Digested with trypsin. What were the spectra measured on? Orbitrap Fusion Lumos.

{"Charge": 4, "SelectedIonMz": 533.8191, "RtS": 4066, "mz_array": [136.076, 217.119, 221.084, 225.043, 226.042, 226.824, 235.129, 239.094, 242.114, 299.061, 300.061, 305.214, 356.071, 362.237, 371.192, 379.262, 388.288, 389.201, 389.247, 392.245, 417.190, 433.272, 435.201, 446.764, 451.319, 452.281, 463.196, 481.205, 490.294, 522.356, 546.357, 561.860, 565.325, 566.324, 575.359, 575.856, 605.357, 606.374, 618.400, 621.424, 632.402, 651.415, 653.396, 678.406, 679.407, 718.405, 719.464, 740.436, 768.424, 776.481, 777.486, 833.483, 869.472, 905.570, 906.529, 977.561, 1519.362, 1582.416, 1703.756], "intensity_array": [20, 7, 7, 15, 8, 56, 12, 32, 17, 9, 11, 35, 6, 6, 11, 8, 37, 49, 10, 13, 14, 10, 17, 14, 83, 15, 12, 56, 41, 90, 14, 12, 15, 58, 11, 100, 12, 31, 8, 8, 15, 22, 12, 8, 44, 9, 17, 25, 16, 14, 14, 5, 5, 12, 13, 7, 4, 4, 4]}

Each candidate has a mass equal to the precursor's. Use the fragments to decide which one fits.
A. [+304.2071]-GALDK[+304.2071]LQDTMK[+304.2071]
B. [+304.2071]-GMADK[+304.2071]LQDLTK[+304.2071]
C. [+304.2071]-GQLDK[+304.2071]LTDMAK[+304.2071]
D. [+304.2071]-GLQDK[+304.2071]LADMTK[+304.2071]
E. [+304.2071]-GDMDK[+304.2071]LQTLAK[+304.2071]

Answer: C ([+304.2071]-GQLDK[+304.2071]LTDMAK[+304.2071]). Compare the matched b and y ions: 4 for A, 2 for B, 11 for C, 6 for D and 3 for E.

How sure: very high
Peak labels:
y(1) 451.32
y(2) 522.36
y(3) 653.40
y(4) 768.42
y(5) 869.47
b(1) 362.24
b(2) 490.29
b(4) 718.41
b(5)^2 575.86
b(6)^2 632.40
b(8)^2 740.44
intact tag 305.21
Probable co-eluting peptide: [+304.2071]-STLLGEAVAK[+304.2071], 3+, precursor 533.00. Ions: b(3) 606.37, y(3) 621.42, b(4) 719.46, b(5) 776.48